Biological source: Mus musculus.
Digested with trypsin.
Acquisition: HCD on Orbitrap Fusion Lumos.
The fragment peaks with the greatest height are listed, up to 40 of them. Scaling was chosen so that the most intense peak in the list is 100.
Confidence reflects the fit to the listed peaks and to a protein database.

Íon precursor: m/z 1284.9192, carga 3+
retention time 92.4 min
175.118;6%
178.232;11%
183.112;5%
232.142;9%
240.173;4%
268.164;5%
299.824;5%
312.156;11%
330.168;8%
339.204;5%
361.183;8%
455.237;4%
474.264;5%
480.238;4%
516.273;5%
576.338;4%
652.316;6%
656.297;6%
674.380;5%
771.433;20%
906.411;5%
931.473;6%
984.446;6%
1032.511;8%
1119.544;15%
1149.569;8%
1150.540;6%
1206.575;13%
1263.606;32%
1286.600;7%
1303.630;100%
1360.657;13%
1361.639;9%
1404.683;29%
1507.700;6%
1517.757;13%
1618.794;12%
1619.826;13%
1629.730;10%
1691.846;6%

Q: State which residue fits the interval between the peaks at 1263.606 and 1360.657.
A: A residue mass of 97.053, that of proline (P), matches the observed gap of 97.051.

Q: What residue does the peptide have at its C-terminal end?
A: R = arginine.

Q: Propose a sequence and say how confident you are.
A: LSEMSVTLMRDPS[Phospho]MS[Phospho]PLGAATLTPSSTC[Carbamidomethyl]PSLIEGR
Reliability: probable, 85%
Lower-ranked matches: LSEMSVTLMRDPSMS[Phospho]PLGAAT[Phospho]LTPSSTC[Carbamidomethyl]PSLIEGR - outside chance, 5%
The doubt is over which residue is modified.

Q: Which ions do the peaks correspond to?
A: y1 = 175.12, y2 = 232.14, y3 = 361.18, y4 = 474.26, y6 = 674.38, y7 = 771.43, y8 = 931.47, y9 = 1032.51, y10 = 1119.54, y11 = 1206.58, y12 = 1303.63, y12^2 = 652.32, y13 = 1404.68, y14 = 1517.76, y15 = 1618.79, b3 = 330.17, b11 = 1263.61, b12 = 1360.66, y12-NH3 = 1286.60, b2-H2O = 183.11, b3-H2O = 312.16, internal-PLG = 268.16, internal-PLGA = 339.20

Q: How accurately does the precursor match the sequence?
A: Theoretical m/z = 1284.9158, thus error = +2.6 ppm.

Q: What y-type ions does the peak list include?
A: y1, y2, y3, y4, y6, y7, y8, y9, y10, y11, y12, y13, y14 and y15.